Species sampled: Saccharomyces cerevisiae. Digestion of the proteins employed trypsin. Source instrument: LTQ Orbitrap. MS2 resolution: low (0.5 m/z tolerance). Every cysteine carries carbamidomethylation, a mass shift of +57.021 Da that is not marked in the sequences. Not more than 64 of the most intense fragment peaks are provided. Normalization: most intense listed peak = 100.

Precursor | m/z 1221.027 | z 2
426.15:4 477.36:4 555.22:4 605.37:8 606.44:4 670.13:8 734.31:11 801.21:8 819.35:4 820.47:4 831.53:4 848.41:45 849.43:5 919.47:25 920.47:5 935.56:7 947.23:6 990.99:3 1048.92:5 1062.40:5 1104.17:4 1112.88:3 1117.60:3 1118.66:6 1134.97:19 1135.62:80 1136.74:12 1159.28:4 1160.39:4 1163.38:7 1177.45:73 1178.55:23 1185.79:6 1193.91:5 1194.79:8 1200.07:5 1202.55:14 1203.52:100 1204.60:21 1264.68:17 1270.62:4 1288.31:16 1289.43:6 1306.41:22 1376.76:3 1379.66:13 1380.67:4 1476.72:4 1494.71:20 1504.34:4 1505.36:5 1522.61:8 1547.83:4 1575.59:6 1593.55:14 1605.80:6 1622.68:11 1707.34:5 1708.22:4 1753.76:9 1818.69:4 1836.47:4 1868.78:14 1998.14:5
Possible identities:
- ESQVEDMQDDEPLANEQNTSR[+6.0201] (0.99)
Molecular formula: C89[13C]6H151N29O44S; Explained intensity: 50%
Matched peaks: 1135.62 = y10; 1264.68 = y11; 1379.66 = y12; 1494.71 = y13; 1622.68 = y14; 1753.76 = y15; 1868.78 = y16; 1048.92 = y18^2; 819.35 = b7; 947.23 = b8; 1062.40 = b9; 1177.45 = b10; 1306.41 = b11; 1117.60 = y10-18; 1118.66 = y10-17; 1476.72 = y13-18; 1605.80 = y14-17; 426.15 = b4-18; 555.22 = b5-18; 670.13 = b6-18; 801.21 = b7-18; 1159.28 = b10-18; 919.47 = a8; 1136.74 = y10 iso1; 1178.55 = b10 iso1; 1380.67 = y12 iso1